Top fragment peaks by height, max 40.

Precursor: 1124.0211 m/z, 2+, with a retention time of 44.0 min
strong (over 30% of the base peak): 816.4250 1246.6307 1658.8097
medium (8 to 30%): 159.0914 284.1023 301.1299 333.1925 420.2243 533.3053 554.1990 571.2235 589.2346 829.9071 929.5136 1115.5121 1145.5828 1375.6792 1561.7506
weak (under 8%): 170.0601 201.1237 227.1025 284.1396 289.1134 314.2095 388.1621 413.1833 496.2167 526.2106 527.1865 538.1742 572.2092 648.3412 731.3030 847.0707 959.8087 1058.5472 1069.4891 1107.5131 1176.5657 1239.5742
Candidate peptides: {"WNSNSPWETSELPADLSWK": "99%"}
Chemical formula: C102H143N25O33; Calculated mass: 2246.0280 Da; Precursor mass error: -0.2 ppm; Precursor neutral mass: 2246.028 Da; Order not shown by the fragments: W1-N2, N4-S5, P13-A14, W18-K19
Assigned peaks: immonium W = 159.0914 | int. LS = 201.1237 | b2-NH3 = 284.1023 | int. PW = 284.1396 | int. SNS = 289.1134 | b2 = 301.1299 | y2 = 333.1925 | b3 = 388.1621 | int. PWE = 413.1833 | y3 = 420.2243 | y4 = 533.3053 | b5-H2O = 571.2235 | b5-NH3 = 572.2092 | b5 = 589.2346 | y5 = 648.3412 | y7 = 816.4250 | y14++ = 829.9071 | y8 = 929.5136 | y9 = 1058.5472 | prec-NH3++ = 1115.5121 | y10 = 1145.5828 | y11 = 1246.6307 | y12 = 1375.6792 | y13 = 1561.7506 | y14 = 1658.8097

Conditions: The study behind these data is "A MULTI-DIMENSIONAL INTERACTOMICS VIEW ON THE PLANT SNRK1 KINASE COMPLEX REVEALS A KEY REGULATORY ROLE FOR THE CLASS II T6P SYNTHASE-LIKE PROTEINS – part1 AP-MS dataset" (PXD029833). Taxon: Arabidopsis thaliana. Protein digestion was performed with trypsin.